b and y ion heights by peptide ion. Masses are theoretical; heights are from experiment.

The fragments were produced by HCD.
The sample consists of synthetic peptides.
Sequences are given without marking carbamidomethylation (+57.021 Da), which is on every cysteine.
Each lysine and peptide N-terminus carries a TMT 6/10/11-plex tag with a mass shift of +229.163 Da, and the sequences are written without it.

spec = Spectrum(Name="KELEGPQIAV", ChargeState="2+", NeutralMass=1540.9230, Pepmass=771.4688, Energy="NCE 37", msms=[(1240.7301, 4, "b7"), (1015.6188, 5, "b5"), (958.5974, 5, "b4"), (829.5547, 3, "b3"), (716.4707, 4, "b2"), (712.9293, 8, "b9(2+)"), (677.4108, 19, "b8(2+)"), (620.8687, 100, "b7(2+)"), (587.4281, 3, "b1"), (556.8394, 12, "b6(2+)"), (508.3130, 16, "b5(2+)"), (189.1234, 2, "y2")])

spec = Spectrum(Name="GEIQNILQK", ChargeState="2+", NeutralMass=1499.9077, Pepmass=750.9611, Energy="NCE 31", msms=[(1214.7306, 9, "y8"), (1125.6465, 49, "b8"), (1085.6880, 50, "y7"), (997.5880, 72, "b7"), (972.6039, 61, "y6"), (884.5039, 83, "b6"), (844.5453, 57, "y5"), (771.4199, 72, "b5"), (730.5024, 34, "y4"), (657.3769, 61, "b4"), (617.4184, 100, "y3"), (529.3184, 57, "b3"), (504.3343, 77, "y2"), (416.2343, 79, "b2"), (376.2757, 95, "y1"), (287.1917, 12, "b1")])

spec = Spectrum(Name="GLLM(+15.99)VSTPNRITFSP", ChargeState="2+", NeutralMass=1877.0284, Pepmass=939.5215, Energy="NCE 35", msms=[(1528.8718, 4, "b12"), (1478.7672, 3, "y13"), (1365.6831, 4, "y12"), (1218.6477, 25, "y11"), (1158.6390, 3, "b9"), (1119.5793, 38, "y10"), (1032.5472, 17, "y9"), (947.5433, 24, "b7"), (931.4996, 58, "y8"), (881.9898, 14, "b14(2+)"), (846.4957, 11, "b6"), (838.4738, 10, "b13(2+)"), (834.4468, 7, "y7"), (764.9396, 8, "b12(2+)"), (759.4636, 14, "b5"), (720.4039, 5, "y6"), (714.4157, 2, "b11(2+)"), (660.3952, 23, "b4"), (657.8737, 12, "b10(2+)"), (513.3598, 87, "b3"), (400.2757, 100, "b2"), (287.1917, 45, "b1"), (203.1026, 23, "y2"), (116.0706, 16, "y1")])

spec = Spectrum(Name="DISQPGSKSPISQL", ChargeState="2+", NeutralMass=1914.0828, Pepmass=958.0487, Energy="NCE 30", msms=[(1570.9001, 5, "y13"), (1457.8162, 11, "y12"), (1370.7841, 4, "y11"), (1358.7679, 7, "b9"), (1271.7360, 6, "b8"), (1242.7255, 63, "y10"), (1145.6727, 4, "y9"), (1088.6512, 5, "y8"), (1001.6193, 6, "y7"), (914.4781, 5, "b7"), (892.5013, 64, "b13(2+)"), (828.4720, 46, "b12(2+)"), (827.4460, 6, "b6"), (785.9537, 2, "y13(2+)"), (784.9561, 94, "b11(2+)"), (770.4246, 4, "b5"), (729.4117, 1, "y12(2+)"), (728.4140, 4, "b10(2+)"), (679.8876, 49, "b9(2+)"), (673.3718, 100, "b4"), (644.3614, 8, "y6"), (636.3716, 31, "b8(2+)"), (621.8664, 11, "y10(2+)"), (557.3293, 18, "y5"), (545.3132, 31, "b3"), (458.2812, 35, "b2"), (347.1925, 5, "y3"), (345.1971, 47, "b1"), (260.1605, 4, "y2")])